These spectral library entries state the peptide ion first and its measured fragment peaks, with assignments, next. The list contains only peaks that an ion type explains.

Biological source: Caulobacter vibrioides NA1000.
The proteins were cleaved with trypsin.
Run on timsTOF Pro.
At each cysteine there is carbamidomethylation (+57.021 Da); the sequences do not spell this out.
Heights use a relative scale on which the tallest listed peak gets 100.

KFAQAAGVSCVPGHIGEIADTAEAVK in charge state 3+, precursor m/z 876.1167
317.221[6] <y3>; 458.238[8] <b4-NH3>; 475.266[13] <b4>; 529.284[14] <b5-NH3>; 546.302[21] <b5>; 617.346[36] <b6>; 674.362[16] <b7>; 677.348[5] <y13 2+>; 733.366[8] <y7>; 773.430[16] <b8>;
804.407[11] <y8>; 842.455[12] <b9-H2O>; 855.432[6] <b17 2+>; 860.464[8] <b9>; 917.494[11] <y9>; 1103.560[54] <y11>; 1119.562[28] <b11>; 1382.708[16] <a14>; 1410.694[51] <b14>; 1495.781[12] <a15>;
1507.778[100] <y15>; 1523.784[71] <b15>; 1822.921[14] <b18>; 1853.909[34] <y18>; 2010.001[51] <y20>; 2081.031[61] <y21>; 2092.031[9] <b21-H2O>; 2110.041[11] <b21>; 2152.066[33] <y22>; 2181.089[8] <b22>;
2310.125[20] <b23>; 2351.179[32] <y24>; 2381.151[24] <b24>; 2498.237[30] <y25>
Est. probability: 0.99

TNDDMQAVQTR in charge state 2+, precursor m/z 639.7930
276.167[12] <y2>; 314.099[10] <b3-NH3>; 331.124[11] <b3>; 345.102[4] <internal NDD>; 404.226[51] <y3>; 428.140[15] <b4-H2O>; 429.123[27] <b4-NH3>; 446.153[44] <b4>; 503.293[53] <y4>; 557.304[5] <y5-NH3>;
574.332[95] <y5>; 577.192[9] <b5>; 630.791[5] <precursor-H2O 2+>; 631.276[12] <precursor-NH3 2+>; 688.232[10] <b6-NH3>; 702.392[100] <y6>; 816.410[12] <y7-NH3>; 833.424[26] <y7>; 948.459[33] <y8>; 1063.484[59] <y9>;
1177.527[8] <y10>; 1278.575[11] <precursor>
Est. probability: 0.99

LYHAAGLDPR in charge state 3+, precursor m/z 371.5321
255.144[20] <y2-NH3>; 272.172[100] <y2>; 387.204[7] <y3>; 414.213[77] <b3>; 485.258[12] <b4>; 528.292[9] <a5>; 556.286[12] <b5>; 557.299[8] <y5>; 613.312[13] <b6>; 699.381[12] <y7>
Est. probability: 0.99

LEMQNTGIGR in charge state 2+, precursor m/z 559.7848
402.247[43] <y4>; 503.293[83] <y5>; 617.335[100] <y6>; 700.300[15] <b6-NH3>; 745.393[59] <y7>; 876.431[84] <y8>
Est. probability: 0.99

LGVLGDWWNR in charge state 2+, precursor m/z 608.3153
270.181[10] <b3>; 327.202[2] <internal GVLG>; 355.268[5] <a4>; 383.266[2] <b4>; 473.732[7] <y7 2+>; 475.240[15] <y3>; 523.264[3] <y8 2+>; 555.317[6] <b6>; 599.312[2] <precursor-H2O 2+>; 661.322[39] <y4>;
776.352[20] <y5>; 816.354[3] <y6-NH3>; 833.369[100] <y6>; 946.452[55] <y7>; 1045.517[3] <y8>; 1084.546[3] <y9-H2O>; 1102.543[15] <y9>
Est. probability: 0.99